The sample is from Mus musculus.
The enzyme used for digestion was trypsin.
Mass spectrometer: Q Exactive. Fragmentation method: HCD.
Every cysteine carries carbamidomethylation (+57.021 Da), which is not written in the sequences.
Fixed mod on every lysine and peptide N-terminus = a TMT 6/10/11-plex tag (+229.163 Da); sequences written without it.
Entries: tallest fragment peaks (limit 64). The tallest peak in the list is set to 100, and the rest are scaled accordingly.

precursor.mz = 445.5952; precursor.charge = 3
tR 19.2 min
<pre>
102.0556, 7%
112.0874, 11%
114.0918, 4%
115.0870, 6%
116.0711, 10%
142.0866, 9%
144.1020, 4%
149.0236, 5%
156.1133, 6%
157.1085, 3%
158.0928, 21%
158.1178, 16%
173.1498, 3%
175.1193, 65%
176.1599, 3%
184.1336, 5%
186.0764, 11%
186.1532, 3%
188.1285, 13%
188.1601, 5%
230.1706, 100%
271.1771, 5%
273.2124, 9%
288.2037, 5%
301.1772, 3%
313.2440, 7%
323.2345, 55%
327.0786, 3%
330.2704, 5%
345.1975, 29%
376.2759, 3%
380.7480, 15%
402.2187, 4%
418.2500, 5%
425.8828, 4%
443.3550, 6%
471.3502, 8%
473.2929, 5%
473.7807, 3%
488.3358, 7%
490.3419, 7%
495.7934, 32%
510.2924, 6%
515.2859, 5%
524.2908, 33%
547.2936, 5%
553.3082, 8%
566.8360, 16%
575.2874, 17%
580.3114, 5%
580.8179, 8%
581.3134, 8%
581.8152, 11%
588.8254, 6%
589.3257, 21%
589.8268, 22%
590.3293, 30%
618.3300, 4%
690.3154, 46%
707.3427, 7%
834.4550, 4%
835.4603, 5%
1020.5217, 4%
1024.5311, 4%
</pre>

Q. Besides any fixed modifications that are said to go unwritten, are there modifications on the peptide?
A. Modifications to report: none.

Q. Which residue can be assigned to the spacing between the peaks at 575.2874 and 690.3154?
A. A difference of 115.0280 is observed; it matches aspartate (D), residue mass 115.0269.

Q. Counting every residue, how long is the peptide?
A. It has 7 residues.

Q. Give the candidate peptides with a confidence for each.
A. DTEDKLR
P(correct): 95%

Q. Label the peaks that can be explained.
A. 102.0556 = imm(E), 112.0874 = imm(R-NH3), 157.1085 = y1-H2O, 158.0928 = y1-NH3, 175.1193 = y1, 230.1706 = whole tag, 271.1771 = y2-NH3, 288.2037 = y2, 323.2345 = y3^2, 345.1975 = b1, 380.7480 = y4^2, 418.2500 = a2, 443.3550 = internal-KL-CO, 471.3502 = internal-KL, 473.2929 = internal-DK, 495.7934 = y6^2, 515.2859 = b5-H2O^2, 524.2908 = b5^2, 547.2936 = a3, 575.2874 = b3, 690.3154 = b4

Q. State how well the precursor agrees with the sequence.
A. The m/z calculates to 445.5942, so the error is +2.3 ppm.

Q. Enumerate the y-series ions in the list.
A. y1, y2, y3, y4 and y6.

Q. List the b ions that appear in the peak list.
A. b1, b3, b4 and b5.